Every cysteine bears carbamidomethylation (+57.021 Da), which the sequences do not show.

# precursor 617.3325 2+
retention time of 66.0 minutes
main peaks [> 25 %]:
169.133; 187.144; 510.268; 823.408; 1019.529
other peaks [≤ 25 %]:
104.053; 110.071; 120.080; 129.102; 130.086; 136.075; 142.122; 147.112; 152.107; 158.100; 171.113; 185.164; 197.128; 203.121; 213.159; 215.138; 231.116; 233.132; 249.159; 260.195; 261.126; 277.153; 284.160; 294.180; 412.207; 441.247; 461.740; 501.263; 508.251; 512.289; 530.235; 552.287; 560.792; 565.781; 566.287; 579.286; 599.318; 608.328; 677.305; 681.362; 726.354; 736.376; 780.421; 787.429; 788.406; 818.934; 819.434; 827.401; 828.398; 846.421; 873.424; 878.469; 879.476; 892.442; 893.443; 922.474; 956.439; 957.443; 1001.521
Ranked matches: {"ITPVSHSAFFK": "99%"}
Modifications: none | Chemical formula: C59H88N14O15 | Bonds covered: 10 of 10 | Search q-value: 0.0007 | Cleavage: one end was not made by the enzyme | Residues the ladder does not order: none
Explained peaks: [(510.268, "y9(2+)"), (1019.529, "y9"), (823.408, "y7"), (187.144, "a2"), (215.138, "b2"), (197.128, "b2-H2O"), (560.792, "y10(2+)"), (147.112, "y1"), (129.102, "y1-H2O"), (922.474, "y8"), (736.376, "y6"), (599.318, "y5"), (294.180, "y2"), (412.207, "y7(2+)"), (130.086, "y1-NH3"), (120.080, "imm. F"), (501.263, "y9-H2O(2+)"), (461.740, "y8(2+)"), (277.153, "y2-NH3"), (284.160, "internal-PVS"), (579.286, "internal-PVSHSA"), (110.071, "imm. H"), (608.328, "precursor-H2O(2+)"), (512.289, "y4"), (441.247, "y3"), (1001.521, "y9-H2O"), (508.251, "internal-PVSHS")]

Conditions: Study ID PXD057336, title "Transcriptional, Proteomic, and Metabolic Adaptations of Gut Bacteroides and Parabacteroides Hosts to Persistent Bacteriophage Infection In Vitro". Protease: trypsin. Fragmentation: HCD; instrument: Orbitrap Exploris 480.